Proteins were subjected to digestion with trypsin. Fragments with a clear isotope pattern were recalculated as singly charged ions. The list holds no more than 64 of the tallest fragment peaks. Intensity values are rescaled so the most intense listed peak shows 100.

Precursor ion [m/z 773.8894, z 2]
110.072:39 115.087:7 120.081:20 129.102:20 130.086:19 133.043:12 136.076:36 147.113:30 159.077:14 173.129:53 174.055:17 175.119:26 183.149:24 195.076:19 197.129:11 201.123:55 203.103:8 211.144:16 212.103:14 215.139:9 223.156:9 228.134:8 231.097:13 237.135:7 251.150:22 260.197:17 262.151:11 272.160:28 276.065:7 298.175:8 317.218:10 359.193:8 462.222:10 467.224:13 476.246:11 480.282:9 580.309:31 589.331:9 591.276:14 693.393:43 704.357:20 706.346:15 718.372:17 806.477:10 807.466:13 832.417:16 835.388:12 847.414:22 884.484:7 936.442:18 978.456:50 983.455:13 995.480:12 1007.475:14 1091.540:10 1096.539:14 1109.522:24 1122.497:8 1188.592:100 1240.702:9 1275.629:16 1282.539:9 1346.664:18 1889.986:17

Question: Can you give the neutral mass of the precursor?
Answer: Mass (neutral) 1545.764 Da, computed as (m/z − 1.00728) × 2.

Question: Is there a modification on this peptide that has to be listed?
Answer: Negative.

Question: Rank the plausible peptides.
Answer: SLASPIMEEIATER (99%)

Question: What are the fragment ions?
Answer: 173.129 a2; 175.119 y1; 201.123 b2; 272.160 b3; 298.175 int(SPI); 359.193 b4; 476.246 y4; 589.331 y5; 718.372 y6; 847.414 y7; 978.456 y8; 1091.540 y9; 1188.592 y10; 1275.629 y11; 1346.664 y12